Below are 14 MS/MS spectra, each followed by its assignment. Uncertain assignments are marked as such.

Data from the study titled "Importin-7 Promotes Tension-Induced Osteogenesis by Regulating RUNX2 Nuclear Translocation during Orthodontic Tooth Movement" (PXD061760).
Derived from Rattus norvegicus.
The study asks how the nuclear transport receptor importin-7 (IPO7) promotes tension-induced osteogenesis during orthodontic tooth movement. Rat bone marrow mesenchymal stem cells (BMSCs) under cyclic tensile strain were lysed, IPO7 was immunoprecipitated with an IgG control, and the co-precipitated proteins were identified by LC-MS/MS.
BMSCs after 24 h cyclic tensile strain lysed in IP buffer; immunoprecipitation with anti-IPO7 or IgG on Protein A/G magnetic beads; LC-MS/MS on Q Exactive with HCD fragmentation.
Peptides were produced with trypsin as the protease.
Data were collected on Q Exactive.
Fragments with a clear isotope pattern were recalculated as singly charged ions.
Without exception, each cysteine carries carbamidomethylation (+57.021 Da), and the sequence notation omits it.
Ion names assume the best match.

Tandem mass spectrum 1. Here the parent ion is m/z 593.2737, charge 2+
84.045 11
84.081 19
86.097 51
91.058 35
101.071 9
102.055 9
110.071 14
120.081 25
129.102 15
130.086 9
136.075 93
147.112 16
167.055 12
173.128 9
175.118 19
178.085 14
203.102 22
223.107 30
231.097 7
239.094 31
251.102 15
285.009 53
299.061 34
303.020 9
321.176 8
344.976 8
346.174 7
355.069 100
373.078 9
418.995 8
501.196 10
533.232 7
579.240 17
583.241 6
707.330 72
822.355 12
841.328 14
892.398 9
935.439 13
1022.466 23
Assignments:
ion	m/z
immonium Y	136.075
immonium L/I	86.097
a2	223.107
y9	1022.466
immonium K-NH3	84.081
y1	147.112
y1-H2O	129.102
b2	251.102
b7	841.328
y8	935.439
y7	822.355
immonium E-H2O	84.045
b4	501.196
immonium E	102.055
y1-NH3	130.086
b3-H2O	346.174
Peptide: YSLDPENPTK, carrying a sodium ion in place of a proton (+21.982 Da) at an undetermined site
Certainty: 0.90
Competing matches: n/a

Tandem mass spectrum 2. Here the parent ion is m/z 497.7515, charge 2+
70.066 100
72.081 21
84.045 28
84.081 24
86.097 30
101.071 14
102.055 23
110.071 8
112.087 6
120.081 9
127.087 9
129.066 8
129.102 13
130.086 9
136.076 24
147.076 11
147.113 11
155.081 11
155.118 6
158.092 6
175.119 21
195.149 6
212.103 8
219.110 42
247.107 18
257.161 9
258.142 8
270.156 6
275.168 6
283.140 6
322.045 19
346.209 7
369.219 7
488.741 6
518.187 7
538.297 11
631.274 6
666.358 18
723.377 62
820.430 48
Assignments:
ion	m/z
immonium P	70.066
y7	723.377
y8	820.430
immonium Y	136.076
immonium V	72.081
y1	175.119
y6	666.358
int. GA-CO	101.071
a2	147.076
int. PG	155.081
y4	538.297
int. PG-CO	127.087
int. PGG	212.103
int. GA	129.066
int. PGGA	283.140
immonium R-NH3	112.087
y1-NH3	158.092
precursor-H2O^2	488.741
Peptide: SSPGGAYVTR
Certainty: 0.99
Competing matches: n/a
Theoretical neutral mass: 993.4880 Da
Intensity explained: 56%
Protein match: Vimentin (Vim, P31000)
Termini: one end was not made by the enzyme

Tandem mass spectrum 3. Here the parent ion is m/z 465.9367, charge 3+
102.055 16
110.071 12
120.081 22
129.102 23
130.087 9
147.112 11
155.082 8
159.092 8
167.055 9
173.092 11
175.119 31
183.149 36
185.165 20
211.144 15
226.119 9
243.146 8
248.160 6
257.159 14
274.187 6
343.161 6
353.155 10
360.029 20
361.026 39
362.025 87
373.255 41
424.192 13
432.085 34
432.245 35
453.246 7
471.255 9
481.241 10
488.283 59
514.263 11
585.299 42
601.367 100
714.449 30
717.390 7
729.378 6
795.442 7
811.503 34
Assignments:
ion	m/z
y5	601.367
y4	488.283
b6	585.299
y3	373.255
int. PI-CO	183.149
y7	811.503
y1	175.119
y6	714.449
int. PI	211.144
y2-NH3	257.159
b5	514.263
b2-NH3	226.119
y4-NH3	471.255
b2	243.146
b8	795.442
y2	274.187
int. N(+0.98)GVA	343.161
Peptide: NKN(+0.98)GVAPIIDVVR
Certainty: 0.95
Competing matches: n/a
Theoretical neutral mass: 1394.7882 Da
Intensity explained: 52%

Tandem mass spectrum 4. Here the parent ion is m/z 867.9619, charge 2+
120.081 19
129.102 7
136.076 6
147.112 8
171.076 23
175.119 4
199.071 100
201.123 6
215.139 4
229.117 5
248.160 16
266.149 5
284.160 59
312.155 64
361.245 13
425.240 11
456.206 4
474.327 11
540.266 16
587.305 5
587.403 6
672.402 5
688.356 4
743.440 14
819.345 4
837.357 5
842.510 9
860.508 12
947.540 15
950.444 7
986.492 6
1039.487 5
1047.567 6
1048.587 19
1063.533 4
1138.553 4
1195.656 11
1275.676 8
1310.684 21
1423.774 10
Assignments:
ion	m/z
b2	199.071
b3	312.155
a3	284.160
a2	171.076
y12	1310.684
y10	1048.587
immonium F	120.081
b5	540.266
y2	248.160
y9	947.540
y3	361.245
y8	860.508
y4	474.327
b4	425.240
y11	1195.656
y13	1423.774
y1	147.112
y1-H2O	129.102
int. ID-CO	201.123
int. ID	229.117
int. IT	215.139
Peptide: (+26.02)-DGIIDFTSGSELLITK
Certainty: 0.90
Competing matches: n/a
Theoretical neutral mass: 1733.9087 Da
Intensity explained: 80%
Protein match: Unconventional myosin-Ic (Myo1c, Q63355)

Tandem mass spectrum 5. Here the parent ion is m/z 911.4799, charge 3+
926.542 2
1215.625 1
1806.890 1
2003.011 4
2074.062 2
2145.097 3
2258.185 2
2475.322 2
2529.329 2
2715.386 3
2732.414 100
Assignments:
ion	m/z
precursor	2732.414
y19-NH3	2003.011
y21-NH3	2145.097
y20-NH3	2074.062
y22-NH3	2258.185
y24	2475.322
y10	926.542
b17	1806.890
Peptide: GAESILAAPAPQQHQERPGAVAIGSVR + a sodium ion in place of a proton (+21.982 Da) (site open)
Certainty: 0.40
Competing matches: n/a

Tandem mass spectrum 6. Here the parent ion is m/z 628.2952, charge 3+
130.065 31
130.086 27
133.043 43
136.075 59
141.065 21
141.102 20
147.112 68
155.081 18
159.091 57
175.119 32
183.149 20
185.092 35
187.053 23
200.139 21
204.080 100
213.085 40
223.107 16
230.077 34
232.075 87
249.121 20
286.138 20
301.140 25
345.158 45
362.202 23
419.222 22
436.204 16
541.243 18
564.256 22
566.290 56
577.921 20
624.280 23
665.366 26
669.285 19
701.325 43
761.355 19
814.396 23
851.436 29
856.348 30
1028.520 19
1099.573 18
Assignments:
ion	m/z
a2	204.080
b2	232.075
y1	147.112
immonium Y	136.075
immonium W	159.091
y6	566.290
b3	345.158
a1	133.043
y8	851.436
y1-NH3	130.086
y7	665.366
y4	362.202
y5	419.222
Peptide: CALWYSNHWVFGGGTK
Certainty: 0.99
Competing matches: n/a
Theoretical neutral mass: 1881.8621 Da
Intensity explained: 50%
Termini: one end was not made by the enzyme

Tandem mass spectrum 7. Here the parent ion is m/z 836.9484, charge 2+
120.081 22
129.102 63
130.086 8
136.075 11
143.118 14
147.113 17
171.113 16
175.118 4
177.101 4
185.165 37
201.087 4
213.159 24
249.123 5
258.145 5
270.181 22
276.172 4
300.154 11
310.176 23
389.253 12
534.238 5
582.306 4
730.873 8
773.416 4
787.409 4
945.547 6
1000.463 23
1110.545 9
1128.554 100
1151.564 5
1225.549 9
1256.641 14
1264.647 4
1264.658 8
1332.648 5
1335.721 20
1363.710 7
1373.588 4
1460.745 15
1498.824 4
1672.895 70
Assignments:
ion	m/z
y9	1128.554
precursor	1672.895
y1-H2O	129.102
a2	185.165
b2	213.159
y2	310.176
b3	270.181
immonium F	120.081
a12	1335.721
y1	147.113
int. IG	171.113
y12	1460.745
y10	1256.641
int. IG-CO	143.118
immonium Y	136.075
y9-H2O	1110.545
y1-NH3	130.086
b11	1264.658
y12^2	730.873
b12	1363.710
int. FK	276.172
y13^2	787.409
b10^2	582.306
Peptide: VIGFKPEEIQTVYK plus a sodium ion in place of a proton (+21.982 Da), site not determined
Certainty: 0.90
Competing matches: n/a
Protein match: Unconventional myosin-Id (Myo1d, Q63357)

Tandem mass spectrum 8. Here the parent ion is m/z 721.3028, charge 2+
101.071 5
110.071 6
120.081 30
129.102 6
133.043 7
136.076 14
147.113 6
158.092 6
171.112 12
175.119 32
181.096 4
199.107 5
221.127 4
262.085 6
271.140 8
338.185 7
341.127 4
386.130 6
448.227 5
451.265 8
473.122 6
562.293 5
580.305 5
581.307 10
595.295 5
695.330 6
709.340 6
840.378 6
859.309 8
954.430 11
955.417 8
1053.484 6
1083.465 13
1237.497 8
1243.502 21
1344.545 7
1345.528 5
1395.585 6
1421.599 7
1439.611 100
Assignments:
ion	m/z
y1	175.119
immonium F	120.081
y9	1243.502
y8	1083.465
a2	171.112
y7	954.430
immonium C(cam)	133.043
y10	1344.545
y1-NH3	158.092
y5	709.340
y6	840.378
y4	595.295
b2	199.107
y3	448.227
b2-H2O	181.096
b3-H2O	341.127
Peptide: PTCENMNFSWR
Certainty: 0.99
Competing matches: n/a
Theoretical neutral mass: 1440.5915 Da
Intensity explained: 41%
Termini: one end was not made by the enzyme

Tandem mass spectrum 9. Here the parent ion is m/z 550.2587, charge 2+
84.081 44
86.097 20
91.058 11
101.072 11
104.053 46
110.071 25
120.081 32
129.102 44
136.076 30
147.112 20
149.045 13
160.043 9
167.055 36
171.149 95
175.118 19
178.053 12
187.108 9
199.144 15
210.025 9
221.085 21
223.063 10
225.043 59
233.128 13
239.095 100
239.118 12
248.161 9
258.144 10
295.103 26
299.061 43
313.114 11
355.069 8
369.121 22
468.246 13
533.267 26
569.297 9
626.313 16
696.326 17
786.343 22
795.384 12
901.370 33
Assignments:
ion	m/z
a2	171.149
y1-H2O	129.102
immonium K-NH3	84.081
y8	901.370
immonium Y	136.076
y7	786.343
y1	147.112
y6	626.313
b2	199.144
y4	468.246
y2	248.161
y5	569.297
Peptide: VVDCGTGYTK
Certainty: 0.99
Competing matches: n/a
Theoretical neutral mass: 1098.5016 Da
Intensity explained: 35%
Termini: one end was not made by the enzyme

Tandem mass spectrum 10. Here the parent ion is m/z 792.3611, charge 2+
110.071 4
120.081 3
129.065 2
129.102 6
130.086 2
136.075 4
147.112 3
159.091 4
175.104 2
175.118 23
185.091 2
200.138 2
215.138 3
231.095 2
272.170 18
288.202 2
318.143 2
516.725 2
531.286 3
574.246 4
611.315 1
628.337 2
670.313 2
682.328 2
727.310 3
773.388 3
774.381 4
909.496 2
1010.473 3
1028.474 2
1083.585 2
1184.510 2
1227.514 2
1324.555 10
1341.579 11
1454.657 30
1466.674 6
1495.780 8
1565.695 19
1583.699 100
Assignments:
ion	m/z
precursor	1583.699
y12	1454.657
y1	175.118
y11	1341.579
y11-NH3	1324.555
b5	574.246
immonium Y	136.075
y8	1010.473
a2	215.138
y10-NH3	1227.514
y5	682.328
Peptide: ELPPDQAEYCIAR plus a sodium ion in place of a proton (+21.982 Da), site not determined
Certainty: 0.40
Competing matches: n/a

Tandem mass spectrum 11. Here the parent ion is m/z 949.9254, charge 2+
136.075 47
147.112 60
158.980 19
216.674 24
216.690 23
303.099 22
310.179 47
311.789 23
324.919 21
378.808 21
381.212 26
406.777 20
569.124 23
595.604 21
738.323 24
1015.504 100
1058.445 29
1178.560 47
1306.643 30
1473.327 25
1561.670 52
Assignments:
ion	m/z
y9	1015.504
y1	147.112
y10	1178.560
y2	310.179
immonium Y	136.075
y11	1306.643
y3	381.212
Peptide: DSENFQYPVESSLAYK with a sodium ion in place of a proton (+21.982 Da); the site is not settled
Certainty: 0.40
Competing matches: n/a

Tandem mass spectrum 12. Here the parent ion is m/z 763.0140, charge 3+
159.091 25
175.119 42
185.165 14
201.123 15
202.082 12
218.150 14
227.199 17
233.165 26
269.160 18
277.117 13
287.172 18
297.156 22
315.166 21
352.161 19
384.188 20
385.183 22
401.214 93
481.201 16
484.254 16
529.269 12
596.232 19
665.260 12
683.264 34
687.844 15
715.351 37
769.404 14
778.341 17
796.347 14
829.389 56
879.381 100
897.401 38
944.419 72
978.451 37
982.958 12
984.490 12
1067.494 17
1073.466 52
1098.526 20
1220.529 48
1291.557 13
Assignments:
ion	m/z
b8-H2O	879.381
y3	401.214
y7	944.419
y6	829.389
y8	1073.466
y9	1220.529
y1	175.119
b8	897.401
y5	715.351
b9-H2O	978.451
b6	683.264
immonium W	159.091
y3-NH3	384.188
b5	596.232
b3	352.161
b10	1067.494
b7-H2O	778.341
b4	481.201
int. SI	201.123
b7	796.347
int. FE	277.117
y10	1291.557
y4	529.269
b6-H2O	665.260
Peptide: DVHEDSITVAFEN(+0.98)NWQPER
Certainty: 0.95
Competing matches: DVHEDSITVAFENN(+0.98)WQPER (0.05)
The doubt is over which residue is modified.
Theoretical neutral mass: 2286.0189 Da
Intensity explained: 75%
Protein match: Fragile X messenger ribonucleoprotein 1 (Fmr1, Q80WE1)

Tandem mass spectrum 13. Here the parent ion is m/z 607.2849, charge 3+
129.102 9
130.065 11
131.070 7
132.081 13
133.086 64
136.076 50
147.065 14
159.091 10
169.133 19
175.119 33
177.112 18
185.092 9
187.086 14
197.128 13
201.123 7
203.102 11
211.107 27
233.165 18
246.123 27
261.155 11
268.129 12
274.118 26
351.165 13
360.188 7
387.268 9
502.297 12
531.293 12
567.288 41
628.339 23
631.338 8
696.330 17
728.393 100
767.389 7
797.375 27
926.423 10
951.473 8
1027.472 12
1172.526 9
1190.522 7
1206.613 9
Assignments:
ion	m/z
immonium Y	136.076
y5	567.288
y1	175.119
y7	797.375
a2	246.123
b2	274.118
y6	696.330
y9	1027.472
immonium W	159.091
y8	926.423
y10-H2O	1172.526
y10	1190.522
Peptide: SWASPVYTETEGTFSR selected as M+2
Certainty: 0.99
Competing matches: n/a
Theoretical neutral mass: 1816.8268 Da
Intensity explained: 36%

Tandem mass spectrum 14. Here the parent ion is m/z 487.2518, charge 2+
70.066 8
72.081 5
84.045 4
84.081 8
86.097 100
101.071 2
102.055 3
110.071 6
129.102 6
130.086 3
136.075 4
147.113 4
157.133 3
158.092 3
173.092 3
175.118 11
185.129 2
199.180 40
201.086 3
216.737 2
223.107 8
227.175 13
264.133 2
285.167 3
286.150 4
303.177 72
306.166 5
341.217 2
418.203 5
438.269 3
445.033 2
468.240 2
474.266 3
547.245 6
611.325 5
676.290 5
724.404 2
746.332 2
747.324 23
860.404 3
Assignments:
ion	m/z
immonium L/I	86.097
y2	303.177
a2	199.180
y6	747.324
b2	227.175
y1	175.118
y4	547.245
y5	676.290
y3	418.203
immonium E-H2O	84.045
y2-NH3	286.150
immonium E	102.055
y7	860.404
int. AE	201.086
int. AE-CO	173.092
int. LA-CO	157.133
y2-H2O	285.167
y1-NH3	158.092
immonium Q	101.071
int. LA	185.129
Peptide: LLAEEN(+0.98)QR
Certainty: 0.99
Competing matches: n/a
Theoretical neutral mass: 972.4876 Da
Intensity explained: 79%